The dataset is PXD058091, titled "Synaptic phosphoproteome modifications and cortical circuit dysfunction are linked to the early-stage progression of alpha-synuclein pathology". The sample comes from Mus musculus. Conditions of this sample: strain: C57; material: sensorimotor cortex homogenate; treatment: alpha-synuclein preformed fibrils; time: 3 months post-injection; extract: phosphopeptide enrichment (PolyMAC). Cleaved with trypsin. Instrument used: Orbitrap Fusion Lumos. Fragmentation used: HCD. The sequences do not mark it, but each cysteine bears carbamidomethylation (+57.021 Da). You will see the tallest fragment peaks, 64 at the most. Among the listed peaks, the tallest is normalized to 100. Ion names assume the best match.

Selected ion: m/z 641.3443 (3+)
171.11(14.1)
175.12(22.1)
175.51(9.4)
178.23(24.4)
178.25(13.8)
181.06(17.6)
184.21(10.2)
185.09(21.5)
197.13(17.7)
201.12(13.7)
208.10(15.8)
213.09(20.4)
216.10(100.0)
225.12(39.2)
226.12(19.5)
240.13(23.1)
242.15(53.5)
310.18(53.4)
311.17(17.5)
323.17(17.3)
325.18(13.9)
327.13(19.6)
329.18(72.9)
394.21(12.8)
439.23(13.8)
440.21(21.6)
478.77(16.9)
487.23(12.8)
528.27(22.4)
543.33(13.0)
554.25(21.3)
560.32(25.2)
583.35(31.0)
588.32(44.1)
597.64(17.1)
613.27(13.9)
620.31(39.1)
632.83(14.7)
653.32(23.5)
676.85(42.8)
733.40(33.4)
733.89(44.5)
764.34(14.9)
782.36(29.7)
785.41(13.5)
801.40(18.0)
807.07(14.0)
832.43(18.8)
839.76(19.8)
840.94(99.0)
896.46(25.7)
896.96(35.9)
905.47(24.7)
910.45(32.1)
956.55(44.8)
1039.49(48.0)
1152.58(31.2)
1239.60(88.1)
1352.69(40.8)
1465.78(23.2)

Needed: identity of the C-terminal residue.
K, that is, lysine.

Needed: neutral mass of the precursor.
The expression (m/z − 1.00728) × 3 evaluates to 1921.011 Da.

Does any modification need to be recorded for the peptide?
No, nothing to report.

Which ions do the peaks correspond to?
int. QS: 216.10
y14^2: 840.94
y10: 1239.60
b3: 329.18
b2: 242.15
y2: 310.18
y8: 1039.49
b13-17^2: 733.89
y11^2: 676.85
y11: 1352.69
b2-17: 225.12
y10^2: 620.31
y12^2: 733.40
y7: 910.45
y9: 1152.58
y6: 782.36
y15-17^2: 896.46
y12: 1465.78
b4-17: 440.21
y4: 554.25
y14-17^2: 832.43
b3-18: 311.17
y6-18: 764.34
int. LS: 201.12

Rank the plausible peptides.
LQSQLLSIEKEVDEYK [confident, 99%]

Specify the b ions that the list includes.
b2 and b3.